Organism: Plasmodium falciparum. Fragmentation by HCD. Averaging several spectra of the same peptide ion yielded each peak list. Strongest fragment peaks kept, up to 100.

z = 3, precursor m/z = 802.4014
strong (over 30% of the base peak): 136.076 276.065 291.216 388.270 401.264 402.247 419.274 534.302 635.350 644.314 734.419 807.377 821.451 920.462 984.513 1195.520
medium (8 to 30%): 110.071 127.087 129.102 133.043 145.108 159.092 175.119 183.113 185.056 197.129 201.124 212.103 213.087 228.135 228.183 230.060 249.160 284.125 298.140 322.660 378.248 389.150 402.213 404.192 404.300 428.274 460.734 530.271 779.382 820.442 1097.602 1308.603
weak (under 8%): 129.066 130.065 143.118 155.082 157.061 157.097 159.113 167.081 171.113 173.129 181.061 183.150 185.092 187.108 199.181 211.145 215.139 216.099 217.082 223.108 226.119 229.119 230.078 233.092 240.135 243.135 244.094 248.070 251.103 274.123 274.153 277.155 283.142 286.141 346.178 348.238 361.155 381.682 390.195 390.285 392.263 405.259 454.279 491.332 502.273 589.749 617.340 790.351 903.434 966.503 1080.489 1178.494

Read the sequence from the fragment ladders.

Precursor at m/z 802.4014 and 3+, hence neutral mass 2404.182 Da.

y fragments, read from the C-terminus, starting with one water and one proton (19.018):
y1 291.216: +272.198 = K(+144.10)
y2 419.274: +128.058 = Q
y3 534.302: +115.028 = D
y4 635.350: +101.048 = T
y5 734.419: +99.069 = V
y6 821.451: +87.032 = S
y7 984.513: +163.062 = Y
y8 1097.602: +113.089 = L/I
Spacing between the final y ion and MH+: 1307.59 = an open gap

b series, read from the N-terminus, starting from a proton (1.007):
b1 274.153: +273.146 = E with the terminal +144.10
b2 402.213: +128.060 = Q
b3 530.271: +128.058 = Q
b4 644.314: +114.043 = N
b5 807.377: +163.063 = Y
b6 920.462: +113.085 = L/I
b? 1080.489: +160.027 = maybe C + G; order not shown
b? 1195.520: +115.031 = D
b? 1308.603: +113.083 = L/I

The steps fix [+144.1021]-EQQNYL(160.027 Da)DLLYSVTDQK[+144.1021], where a mass stands for residues that they leave open. Each L may be isoleucine.

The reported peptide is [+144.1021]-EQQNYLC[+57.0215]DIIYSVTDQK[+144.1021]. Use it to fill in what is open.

The gap of 160.027 is C[+57.0215], calculated 160.031.
Total: 2404.182 Da calculated, 2404.182 Da from the precursor.

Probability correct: 99%
Peaks accounted for:
133.043 → imm(C(cam))
136.076 → imm(Y)
145.108 → whole tag
159.113 → int. SV-28
173.129 → int. VT-28
183.113 → int. VT-18
187.108 → int. SV
201.124 → int. VT
216.099 → int. DQ-28
217.082 → int. TD
223.108 → int. YS-28
229.119 → int. DI
233.092 → int. YS-18
244.094 → int. DQ
248.070 → int. C[+57.0215]D-28
249.160 → int. YL-28
251.103 → int. YS
274.123 → int. LC[+57.0215]
274.153 → b1
276.065 → int. C[+57.0215]D
277.155 → int. YL
291.216 → y1
389.150 → int. LC[+57.0215]D
401.264 → y2-18
402.213 → b2
402.247 → y2-17
419.274 → y2
502.273 → a3
530.271 → b3
534.302 → y3
617.340 → y4-18
635.350 → y4
644.314 → b4
734.419 → y5
779.382 → a5
790.351 → b5-17
807.377 → b5
821.451 → y6
903.434 → b6-17
920.462 → b6
966.503 → y7-18
984.513 → y7
1080.489 → b7
1097.602 → y8
1178.494 → b8-17
1195.520 → b8
1308.603 → b9